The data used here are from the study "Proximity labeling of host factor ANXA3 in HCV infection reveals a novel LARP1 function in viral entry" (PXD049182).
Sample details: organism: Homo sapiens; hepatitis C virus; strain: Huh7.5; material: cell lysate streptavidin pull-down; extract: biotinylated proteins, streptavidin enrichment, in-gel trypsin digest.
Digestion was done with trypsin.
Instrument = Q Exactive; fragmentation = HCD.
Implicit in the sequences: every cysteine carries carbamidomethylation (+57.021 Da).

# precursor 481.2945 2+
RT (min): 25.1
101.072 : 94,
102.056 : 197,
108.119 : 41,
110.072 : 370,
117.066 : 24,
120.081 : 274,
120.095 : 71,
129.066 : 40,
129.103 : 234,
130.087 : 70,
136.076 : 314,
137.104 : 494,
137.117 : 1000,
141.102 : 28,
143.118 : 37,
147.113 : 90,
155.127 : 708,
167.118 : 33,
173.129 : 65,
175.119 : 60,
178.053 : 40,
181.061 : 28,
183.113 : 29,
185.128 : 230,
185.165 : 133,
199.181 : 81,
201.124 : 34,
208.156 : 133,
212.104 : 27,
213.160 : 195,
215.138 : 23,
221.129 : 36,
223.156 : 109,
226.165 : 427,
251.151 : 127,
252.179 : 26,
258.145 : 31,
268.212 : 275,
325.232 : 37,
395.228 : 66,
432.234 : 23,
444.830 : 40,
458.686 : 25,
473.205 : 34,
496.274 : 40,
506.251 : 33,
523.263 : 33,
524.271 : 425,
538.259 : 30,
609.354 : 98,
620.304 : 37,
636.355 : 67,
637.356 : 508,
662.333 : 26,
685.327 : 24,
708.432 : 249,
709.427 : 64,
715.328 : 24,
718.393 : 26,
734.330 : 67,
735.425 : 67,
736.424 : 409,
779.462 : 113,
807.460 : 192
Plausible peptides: {"R[+10.0083]VEELVAK[+8.0142]": "99%"}
Elemental formula: C29[13C]12H74N6[15N]6O13
Theoretical neutral mass: 960.5723 Da
Error: +2.2 ppm
Backbone bonds with an ion: 5 of 7
Order not fixed by the main ion series: R1-E3
Peak assignments: imm. E 102.056, y(1)-H2O 137.117, y(1) 155.127, y(2)-H2O 208.156, y(2) 226.165, y(3) 325.232, b(3) 395.228, a(4) 496.274, b(4) 524.271, b(5) 637.356, a(6) 708.432, b(6) 736.424, a(7) 779.462, b(7) 807.460